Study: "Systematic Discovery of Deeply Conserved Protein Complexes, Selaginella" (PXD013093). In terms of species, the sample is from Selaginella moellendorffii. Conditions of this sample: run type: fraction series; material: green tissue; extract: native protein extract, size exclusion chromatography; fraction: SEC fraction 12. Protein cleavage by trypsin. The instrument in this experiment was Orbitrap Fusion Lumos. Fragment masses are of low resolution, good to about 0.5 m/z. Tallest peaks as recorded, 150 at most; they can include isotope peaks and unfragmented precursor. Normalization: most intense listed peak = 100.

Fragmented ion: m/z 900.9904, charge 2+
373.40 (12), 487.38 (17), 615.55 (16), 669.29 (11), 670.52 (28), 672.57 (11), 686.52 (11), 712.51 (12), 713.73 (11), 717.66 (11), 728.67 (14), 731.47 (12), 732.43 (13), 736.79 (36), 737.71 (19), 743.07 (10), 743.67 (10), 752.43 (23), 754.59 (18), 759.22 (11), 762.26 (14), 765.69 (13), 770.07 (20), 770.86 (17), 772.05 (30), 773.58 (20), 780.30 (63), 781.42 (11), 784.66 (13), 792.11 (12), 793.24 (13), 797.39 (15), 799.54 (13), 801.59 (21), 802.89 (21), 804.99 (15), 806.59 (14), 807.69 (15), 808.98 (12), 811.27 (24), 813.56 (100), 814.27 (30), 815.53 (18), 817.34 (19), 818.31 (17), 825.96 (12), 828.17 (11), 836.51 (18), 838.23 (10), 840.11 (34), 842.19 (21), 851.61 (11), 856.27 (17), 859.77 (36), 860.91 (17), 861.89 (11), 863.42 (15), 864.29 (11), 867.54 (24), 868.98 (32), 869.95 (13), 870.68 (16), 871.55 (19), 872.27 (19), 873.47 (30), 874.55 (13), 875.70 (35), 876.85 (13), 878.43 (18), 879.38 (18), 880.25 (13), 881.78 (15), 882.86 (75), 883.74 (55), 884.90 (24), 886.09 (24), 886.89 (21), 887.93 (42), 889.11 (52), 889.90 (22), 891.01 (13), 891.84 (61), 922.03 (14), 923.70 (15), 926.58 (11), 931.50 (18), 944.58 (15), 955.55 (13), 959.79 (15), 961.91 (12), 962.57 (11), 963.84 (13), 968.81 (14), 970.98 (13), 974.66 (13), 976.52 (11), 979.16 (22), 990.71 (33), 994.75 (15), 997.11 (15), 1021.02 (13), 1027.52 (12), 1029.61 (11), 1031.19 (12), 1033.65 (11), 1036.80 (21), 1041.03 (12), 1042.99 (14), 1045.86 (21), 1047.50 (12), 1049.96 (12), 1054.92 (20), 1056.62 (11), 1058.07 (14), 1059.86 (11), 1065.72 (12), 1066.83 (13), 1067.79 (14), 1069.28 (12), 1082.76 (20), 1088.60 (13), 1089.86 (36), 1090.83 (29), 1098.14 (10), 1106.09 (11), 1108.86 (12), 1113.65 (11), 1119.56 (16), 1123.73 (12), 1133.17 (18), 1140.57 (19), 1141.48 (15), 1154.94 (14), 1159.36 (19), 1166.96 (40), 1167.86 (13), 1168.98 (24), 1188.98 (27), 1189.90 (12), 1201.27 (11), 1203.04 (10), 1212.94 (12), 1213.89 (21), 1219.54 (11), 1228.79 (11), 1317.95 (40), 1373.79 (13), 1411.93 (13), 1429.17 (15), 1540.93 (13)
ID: LELQEVVDFLKNPEK
Est. probability: 0.99
Mods: none | Molecular formula: C82H133N19O26 | Theoretical neutral mass: 1799.9669 Da | Precursor mass error: -0.4 ppm | Matched intensity: 16% | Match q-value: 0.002 | Protein match: AAA+ ATPase domain-containing protein (SELMODRAFT_139726, D8QR57)
Marked peaks: 373.40 y3+, 487.38 y4+, 615.55 y5+, 712.51 b6+, 728.67 y6+, 780.30 y13++, 875.70 y7+, 876.85 y7+ isotope, 891.84 precursor-H2O++, 926.58 b8+, 990.71 y8+, 1089.86 y9+, 1090.83 y9+ isotope, 1188.98 y10+, 1189.90 y10+ isotope, 1317.95 y11+, 1411.93 b12-NH3+